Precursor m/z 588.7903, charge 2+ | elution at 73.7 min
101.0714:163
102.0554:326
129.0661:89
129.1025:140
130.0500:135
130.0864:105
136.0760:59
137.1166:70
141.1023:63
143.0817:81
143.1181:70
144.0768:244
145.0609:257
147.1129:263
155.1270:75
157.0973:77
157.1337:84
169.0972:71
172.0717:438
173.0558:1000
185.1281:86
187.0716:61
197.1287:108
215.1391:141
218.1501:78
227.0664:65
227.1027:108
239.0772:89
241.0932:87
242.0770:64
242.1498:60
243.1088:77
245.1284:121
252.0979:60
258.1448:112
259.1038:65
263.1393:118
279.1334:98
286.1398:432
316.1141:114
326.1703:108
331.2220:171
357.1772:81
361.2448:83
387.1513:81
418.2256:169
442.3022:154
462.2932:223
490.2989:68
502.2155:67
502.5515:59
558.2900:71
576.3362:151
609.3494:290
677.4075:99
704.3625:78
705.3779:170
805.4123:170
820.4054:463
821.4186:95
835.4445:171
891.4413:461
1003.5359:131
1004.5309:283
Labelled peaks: 147.1129 y1 +K; 361.2448 y3 +TL; 576.3362 y5 +SQ; 705.3779 y6 +E; 820.4054 y7 +D; 891.4413 y8 +A; 1004.5309 y9 +L; 173.0558 b1 +(+43.01)-E; 286.1398 b2 +L; 357.1772 b3 +A; 129.1025 y1-18; 130.0864 y1-17; 145.0609 a1; 258.1448 a2; 316.1141 ADE internal; 101.0714 immonium Q; 102.0554 immonium E
Proposed sequence: (+43.01)-ELADESQTLK, high
Mods: carbamylation on the N-terminus; Formula: C48H81N13O21; Calculated monoisotopic mass: 1175.5670 Da; Mass error: -0.8 ppm; Backbone bonds with an ion: 7 of 9

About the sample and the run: Taxon: Homo sapiens. Sample conditions: material: cells; strain: 143B.TK- and its rho0 derivative (mixed); method: SILAC labelling, Q Exactive; silac mix: rho0 cells versus parental 143B.TK- cells. The peptides result from digestion with trypsin. Fragmentation method: HCD.